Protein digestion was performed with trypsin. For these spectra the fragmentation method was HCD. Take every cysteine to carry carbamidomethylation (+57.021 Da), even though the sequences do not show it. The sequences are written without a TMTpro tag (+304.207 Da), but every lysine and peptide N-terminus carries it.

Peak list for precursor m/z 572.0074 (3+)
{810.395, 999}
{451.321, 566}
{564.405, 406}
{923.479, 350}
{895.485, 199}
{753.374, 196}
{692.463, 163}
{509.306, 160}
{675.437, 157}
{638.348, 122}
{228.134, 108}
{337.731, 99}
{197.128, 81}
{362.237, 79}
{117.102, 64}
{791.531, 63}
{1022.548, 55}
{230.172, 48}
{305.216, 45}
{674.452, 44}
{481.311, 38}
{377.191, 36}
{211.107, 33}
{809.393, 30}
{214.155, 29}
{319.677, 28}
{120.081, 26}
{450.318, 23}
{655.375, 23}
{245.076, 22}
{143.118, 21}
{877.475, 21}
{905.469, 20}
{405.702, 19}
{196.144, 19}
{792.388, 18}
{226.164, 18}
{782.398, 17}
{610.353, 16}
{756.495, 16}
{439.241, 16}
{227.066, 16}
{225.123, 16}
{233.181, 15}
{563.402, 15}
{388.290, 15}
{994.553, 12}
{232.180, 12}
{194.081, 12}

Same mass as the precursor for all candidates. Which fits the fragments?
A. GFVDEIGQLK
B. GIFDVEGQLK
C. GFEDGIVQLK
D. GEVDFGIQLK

GFEDGIVQLK, choice C.

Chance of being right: 99%
What each peak is: 120.081 [imm(F)]; 226.164 [y1^2]; 227.066 [int ED-H2O]; 228.134 [int VQ]; 245.076 [int ED]; 305.216 [intact tag]; 362.237 [b1]; 451.321 [y1]; 481.311 [a2]; 509.306 [b2]; 564.405 [y2]; 610.353 [a3]; 638.348 [b3]; 674.452 [y3-H2O]; 675.437 [y3-NH3]; 692.463 [y3]; 753.374 [b4]; 782.398 [a5]; 791.531 [y4]; 792.388 [b5-H2O]; 810.395 [b5]; 895.485 [a6]; 905.469 [b6-H2O]; 923.479 [b6]; 994.553 [a7]; 1022.548 [b7]